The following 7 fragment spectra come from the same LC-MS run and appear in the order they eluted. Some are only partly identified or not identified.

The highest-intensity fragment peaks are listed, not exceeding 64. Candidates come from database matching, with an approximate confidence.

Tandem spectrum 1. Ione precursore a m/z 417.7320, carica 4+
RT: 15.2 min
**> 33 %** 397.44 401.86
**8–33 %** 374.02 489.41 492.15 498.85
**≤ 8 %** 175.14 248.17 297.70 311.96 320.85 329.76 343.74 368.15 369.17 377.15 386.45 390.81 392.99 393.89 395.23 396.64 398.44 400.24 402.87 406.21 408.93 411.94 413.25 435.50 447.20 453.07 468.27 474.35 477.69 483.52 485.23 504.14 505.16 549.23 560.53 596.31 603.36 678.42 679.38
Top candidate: unknown

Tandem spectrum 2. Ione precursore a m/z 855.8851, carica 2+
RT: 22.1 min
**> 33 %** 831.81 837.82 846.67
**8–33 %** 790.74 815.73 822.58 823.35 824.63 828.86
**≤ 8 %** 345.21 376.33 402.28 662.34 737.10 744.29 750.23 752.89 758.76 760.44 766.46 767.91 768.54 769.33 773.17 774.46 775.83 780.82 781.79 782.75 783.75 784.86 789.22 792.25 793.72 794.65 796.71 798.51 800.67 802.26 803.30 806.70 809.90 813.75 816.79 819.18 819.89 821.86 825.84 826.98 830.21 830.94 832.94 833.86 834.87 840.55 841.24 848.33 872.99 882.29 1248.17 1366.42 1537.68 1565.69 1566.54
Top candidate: no confident match

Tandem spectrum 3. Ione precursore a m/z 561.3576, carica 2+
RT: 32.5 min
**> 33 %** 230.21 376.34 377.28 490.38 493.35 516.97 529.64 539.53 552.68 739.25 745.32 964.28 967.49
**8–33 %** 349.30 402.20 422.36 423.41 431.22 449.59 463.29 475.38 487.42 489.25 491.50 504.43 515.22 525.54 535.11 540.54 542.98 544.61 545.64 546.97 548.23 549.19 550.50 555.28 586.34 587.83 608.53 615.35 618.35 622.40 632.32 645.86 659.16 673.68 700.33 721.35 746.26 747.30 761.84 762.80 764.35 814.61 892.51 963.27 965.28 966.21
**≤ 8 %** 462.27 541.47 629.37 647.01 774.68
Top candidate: no peptide assigned

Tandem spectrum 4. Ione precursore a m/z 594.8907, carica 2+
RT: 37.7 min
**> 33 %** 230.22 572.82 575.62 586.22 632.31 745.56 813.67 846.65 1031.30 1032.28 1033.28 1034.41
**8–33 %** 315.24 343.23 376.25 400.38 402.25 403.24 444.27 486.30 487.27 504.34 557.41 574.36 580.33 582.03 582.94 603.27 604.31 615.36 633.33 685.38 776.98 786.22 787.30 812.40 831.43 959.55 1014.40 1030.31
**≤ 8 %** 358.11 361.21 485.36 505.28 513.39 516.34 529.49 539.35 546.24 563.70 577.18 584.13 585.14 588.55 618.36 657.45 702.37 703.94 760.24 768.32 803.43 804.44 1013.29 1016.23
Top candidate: [TMT6plex]-ITLAGQK[TMT6plex]
Chance of being right: 70%
Alternatives: none found
Annotation: y1 = 376.25; y2 = 504.34; y4 = 632.31; y5 = 745.56; y6 = 846.65; b1 = 343.23; b2 = 444.27; b3 = 557.41; b5 = 685.38; y2-H2O = 486.30; y2-NH3 = 487.27; y4-NH3 = 615.36; b3-H2O = 539.35; a1 = 315.24; a3 = 529.49; a5 = 657.45; prec-H2O²⁺ = 586.22; y2+i = 505.28; y4+i = 633.33

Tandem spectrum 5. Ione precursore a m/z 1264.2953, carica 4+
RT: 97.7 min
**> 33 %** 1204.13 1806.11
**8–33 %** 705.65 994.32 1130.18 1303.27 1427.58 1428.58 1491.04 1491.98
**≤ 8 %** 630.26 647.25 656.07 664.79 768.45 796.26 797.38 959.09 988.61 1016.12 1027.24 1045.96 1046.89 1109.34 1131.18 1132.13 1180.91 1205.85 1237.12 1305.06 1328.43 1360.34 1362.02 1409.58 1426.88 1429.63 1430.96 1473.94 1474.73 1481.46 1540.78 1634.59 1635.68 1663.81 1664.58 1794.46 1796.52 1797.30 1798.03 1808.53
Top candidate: unknown

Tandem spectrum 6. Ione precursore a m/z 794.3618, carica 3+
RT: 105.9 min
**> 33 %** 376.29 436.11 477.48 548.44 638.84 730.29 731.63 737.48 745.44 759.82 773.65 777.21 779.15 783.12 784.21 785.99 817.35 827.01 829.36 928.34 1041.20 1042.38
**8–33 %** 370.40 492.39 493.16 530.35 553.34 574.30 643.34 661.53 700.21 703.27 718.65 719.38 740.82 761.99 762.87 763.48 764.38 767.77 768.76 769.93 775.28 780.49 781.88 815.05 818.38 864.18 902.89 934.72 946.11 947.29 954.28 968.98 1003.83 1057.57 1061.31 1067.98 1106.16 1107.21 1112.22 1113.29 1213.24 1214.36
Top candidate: [TMT6plex]-ADHWMLYEC[Carbamidomethyl]ESPWAGGSR
Chance of being right: 65%
Alternatives: none found
Annotation: y4 = 376.29; y7 = 730.29; y8 = 817.35; y12²⁺ = 700.21; y17²⁺ = 1041.20; b3 = 553.34; b4²⁺ = 370.40; b6²⁺ = 492.39; b9²⁺ = 718.65; b10²⁺ = 783.12; b14²⁺ = 1003.83

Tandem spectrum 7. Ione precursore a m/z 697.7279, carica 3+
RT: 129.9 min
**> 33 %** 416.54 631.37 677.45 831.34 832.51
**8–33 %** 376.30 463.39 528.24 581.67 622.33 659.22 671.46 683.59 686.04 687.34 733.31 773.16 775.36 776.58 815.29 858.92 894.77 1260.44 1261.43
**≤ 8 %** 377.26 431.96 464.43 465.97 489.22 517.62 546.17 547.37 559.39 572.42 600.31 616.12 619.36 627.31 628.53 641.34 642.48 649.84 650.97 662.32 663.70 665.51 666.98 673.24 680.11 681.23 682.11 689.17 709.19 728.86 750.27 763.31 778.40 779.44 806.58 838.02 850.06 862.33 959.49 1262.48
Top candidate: [TMT6plex]-ALYWVNGQVPDGVSK[TMT6plex]
Chance of being right: 70%
Alternatives: none found
Annotation: y1 = 376.30; y2 = 463.39; y4 = 619.36; y6 = 831.34; y6²⁺ = 416.54; y7²⁺ = 465.97; b4 = 763.31; b5 = 862.33; b8²⁺ = 581.67; b9 = 1260.44; b13²⁺ = 815.29; b14²⁺ = 858.92; b3-H2O = 559.39; b6-NH3 = 959.49; b9-H2O²⁺ or b9-NH3²⁺ = 622.33; y1+i = 377.26; y2+i = 464.43; y6+i = 832.51

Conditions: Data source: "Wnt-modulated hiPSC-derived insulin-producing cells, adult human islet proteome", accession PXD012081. The biological material was derived from Homo sapiens. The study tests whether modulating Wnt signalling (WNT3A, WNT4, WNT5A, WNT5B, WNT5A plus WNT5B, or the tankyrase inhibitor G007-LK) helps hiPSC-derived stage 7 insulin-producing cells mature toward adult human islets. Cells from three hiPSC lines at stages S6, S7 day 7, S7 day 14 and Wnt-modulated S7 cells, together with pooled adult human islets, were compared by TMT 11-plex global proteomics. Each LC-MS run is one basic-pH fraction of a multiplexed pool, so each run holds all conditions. Conditions of this sample: run type: fraction series; material: hiPSC-derived pancreatic endocrine cells and adult pancreatic islets (mixed in TMT pool); extract: basic pH reversed-phase peptide fraction. Digestion protease: trypsin. Spectra from Orbitrap Fusion, fragmentation method CID. Fragment tolerance: 0.5 m/z.